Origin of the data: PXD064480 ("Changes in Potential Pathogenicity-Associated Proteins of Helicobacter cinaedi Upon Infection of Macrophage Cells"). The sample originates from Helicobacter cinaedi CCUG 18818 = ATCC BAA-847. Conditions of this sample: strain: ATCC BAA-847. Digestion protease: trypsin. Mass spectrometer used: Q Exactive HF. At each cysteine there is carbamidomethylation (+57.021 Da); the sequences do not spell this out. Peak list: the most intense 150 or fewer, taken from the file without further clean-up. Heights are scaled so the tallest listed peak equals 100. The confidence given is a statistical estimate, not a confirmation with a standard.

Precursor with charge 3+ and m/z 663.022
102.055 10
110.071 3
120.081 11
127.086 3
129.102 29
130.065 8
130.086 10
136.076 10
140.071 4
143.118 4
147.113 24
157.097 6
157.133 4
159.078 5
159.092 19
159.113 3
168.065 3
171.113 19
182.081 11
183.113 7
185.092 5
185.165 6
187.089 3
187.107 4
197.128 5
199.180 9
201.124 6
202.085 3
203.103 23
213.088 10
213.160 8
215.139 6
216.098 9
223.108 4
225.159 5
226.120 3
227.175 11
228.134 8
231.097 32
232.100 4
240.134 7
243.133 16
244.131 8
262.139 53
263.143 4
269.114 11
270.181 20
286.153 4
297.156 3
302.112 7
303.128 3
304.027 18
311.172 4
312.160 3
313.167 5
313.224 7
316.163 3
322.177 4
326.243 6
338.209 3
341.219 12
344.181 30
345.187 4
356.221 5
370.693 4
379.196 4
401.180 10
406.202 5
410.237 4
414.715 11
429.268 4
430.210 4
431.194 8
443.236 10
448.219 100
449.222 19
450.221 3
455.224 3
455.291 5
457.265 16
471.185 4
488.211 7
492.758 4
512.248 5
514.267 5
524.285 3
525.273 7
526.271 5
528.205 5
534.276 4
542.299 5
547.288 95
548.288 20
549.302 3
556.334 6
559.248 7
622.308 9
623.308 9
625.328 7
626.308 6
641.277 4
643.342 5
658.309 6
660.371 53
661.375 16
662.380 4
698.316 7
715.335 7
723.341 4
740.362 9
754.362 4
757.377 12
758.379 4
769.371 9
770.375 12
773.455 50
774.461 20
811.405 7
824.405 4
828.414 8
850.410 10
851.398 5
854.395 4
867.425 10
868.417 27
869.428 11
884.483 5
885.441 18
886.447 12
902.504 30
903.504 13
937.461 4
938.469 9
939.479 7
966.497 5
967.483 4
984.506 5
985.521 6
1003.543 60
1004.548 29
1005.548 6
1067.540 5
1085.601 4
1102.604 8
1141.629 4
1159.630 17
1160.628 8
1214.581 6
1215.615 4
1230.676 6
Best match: IGVASNTNAGVTELIVWDK
Reliability: secure, 99%
Runners-up: none
Mods: none
Molecular formula: C88H143N23O29
Matched intensity: 78%
Bond coverage: 16 of 18
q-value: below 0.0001
Source protein: Uncharacterized protein (HCBAA847_0761, A0AAI8MMG8)
Position in protein: 424-442
Taxon: Helicobacter cinaedi
Observed mass: 1986.044 Da
Peak identities: y3 (448.219) | y4 (547.288) | y8 (1003.543) | y2 (262.139) | y5 (660.371) | y6 (773.455) | int TE (231.097) | y7 (902.504) | int TEL (344.181) | y8 isotope (1004.548) | y1-H2O (129.102) | b10-NH3 (868.417) | y1 (147.113) | int TE-CO (203.103) | y4 isotope (548.288) | b3 (270.181) | y6 isotope (774.461) | imm(W) (159.092) | y3 isotope (449.222) | b2 (171.113) | b10 (885.441) | y10 (1159.630) | int TELI (457.265) | int EL (243.133) | y5 isotope (661.375) | y7 isotope (903.504) | b8 (757.377) | b10 isotope (886.447) | b4 (341.219) | b10-NH3 isotope (869.428) | int LI (227.175) | int VWD (401.180) | y7-NH3++ (443.236) | b10-H2O (867.425) | y1-NH3 (130.086) | imm(E) (102.055) | int TE-H2O (213.088) | int LI-CO (199.180) | y3-NH3++ (216.098) | b8-NH3 (740.362) | y9 (1102.604) | b9 (828.414) | y3-NH3 (431.194) | y2-H2O (244.131) | int GVA (228.134) | y10 isotope (1160.628) | int IV (213.160) | b9-NH3 (811.405) | int VT-H2O (183.113) | b7-H2O (625.328) | b6-NH3 (525.273) | a4 (313.224) | int WD (302.112) | y8 2nd isotope (1005.548) | b7-NH3 (626.308) | int GV (157.097) | int EL-CO (215.139) | y11 (1230.676) | int VT (201.124) | int IV-CO (185.165) | int LIV (326.243) | y8-H2O (985.521) | b11 (984.506) | b7 (643.342) | int ELI (356.221) | b12-H2O (1067.540) | b6 (542.299) | y7-H2O (884.483) | b11-H2O (966.497) | b6-NH3 isotope (526.271) | int AS (159.078) | int IVWD (514.267) | y3-H2O (430.210) | b11-NH3 (967.483) | y2 isotope (263.143) | int VW (286.153) | y9-NH3 (1085.601) | y5 2nd isotope (662.380) | b5-H2O (410.237) | y5-NH3++ (322.177) | int TEL isotope (345.187) | int TE isotope (232.100) | y10-H2O (1141.629) | b8 isotope (758.379) | a2 (143.118) | int SNT (303.128) | y3 2nd isotope (450.221) | b6-H2O (524.285) | int ELI-H2O (338.209)